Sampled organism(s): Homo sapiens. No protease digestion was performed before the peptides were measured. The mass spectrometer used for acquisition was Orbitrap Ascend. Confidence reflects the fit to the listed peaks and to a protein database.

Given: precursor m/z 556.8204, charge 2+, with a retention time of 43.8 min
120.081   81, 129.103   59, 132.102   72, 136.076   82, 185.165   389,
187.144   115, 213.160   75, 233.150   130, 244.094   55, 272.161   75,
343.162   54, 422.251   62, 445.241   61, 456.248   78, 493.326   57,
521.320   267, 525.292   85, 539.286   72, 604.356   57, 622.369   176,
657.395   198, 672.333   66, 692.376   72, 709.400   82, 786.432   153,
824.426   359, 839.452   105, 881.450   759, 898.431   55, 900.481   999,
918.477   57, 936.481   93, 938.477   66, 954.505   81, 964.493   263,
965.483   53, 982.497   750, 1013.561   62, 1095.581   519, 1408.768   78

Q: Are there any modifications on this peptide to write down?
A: No, none.

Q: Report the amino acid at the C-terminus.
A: K, lysine.

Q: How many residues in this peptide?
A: Peptide length = 10 residues.

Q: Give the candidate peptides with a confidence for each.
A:
1. VINEVINSPK (0.99)

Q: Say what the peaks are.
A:
m/z 129.103: y_1-H2O
m/z 185.165: a_2
m/z 213.160: b_2
m/z 343.162: internal-NEV
m/z 445.241: y_4
m/z 456.248: b_4
m/z 657.395: y_6
m/z 786.432: y_7
m/z 900.481: y_8
m/z 1013.561: y_9

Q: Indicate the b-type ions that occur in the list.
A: b2 and b4.

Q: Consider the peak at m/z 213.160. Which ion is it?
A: The annotation at m/z 213.160 is b_2, which stands for the first 2 residues (VI), charge 1+.

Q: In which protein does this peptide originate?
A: N-acetyltransferase ESCO1 (ESCO1, Q5FWF5), residues 193 to 202.

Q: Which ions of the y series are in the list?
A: y4, y6, y7, y8 and y9.